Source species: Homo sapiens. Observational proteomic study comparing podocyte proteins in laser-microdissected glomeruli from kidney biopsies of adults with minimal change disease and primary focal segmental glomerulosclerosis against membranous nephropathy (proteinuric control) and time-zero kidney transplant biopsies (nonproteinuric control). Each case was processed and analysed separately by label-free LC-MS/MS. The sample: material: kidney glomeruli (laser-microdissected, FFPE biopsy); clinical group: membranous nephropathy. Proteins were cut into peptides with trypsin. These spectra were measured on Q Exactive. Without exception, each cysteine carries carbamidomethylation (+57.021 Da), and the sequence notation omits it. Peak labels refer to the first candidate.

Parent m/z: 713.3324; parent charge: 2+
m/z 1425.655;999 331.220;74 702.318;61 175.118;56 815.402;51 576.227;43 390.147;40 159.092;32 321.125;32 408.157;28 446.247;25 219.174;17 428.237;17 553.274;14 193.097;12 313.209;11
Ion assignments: y1 175.12 | y2 331.22 | y3 446.25 | y9^2+ 553.27 | b2 321.13 | b3 408.16 | y2-18 313.21 | y3-18 428.24 | y6-17 702.32 | y7-17 815.40 | b3-18 390.15 | b4-18 576.23 | precursor 1425.66 | immonium W 159.09
Potential peptides:
1. [Acetyl]-MFSWLGTDDRR (secure, 99%)
Chemical formula: C62H92N18O19S
Error: -0.3 ppm
Matched intensity: 98%
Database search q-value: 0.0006
Source protein: EH domain-containing protein 3 (EHD3, Q9NZN3)
Protein positions: 1-11
Species: Homo sapiens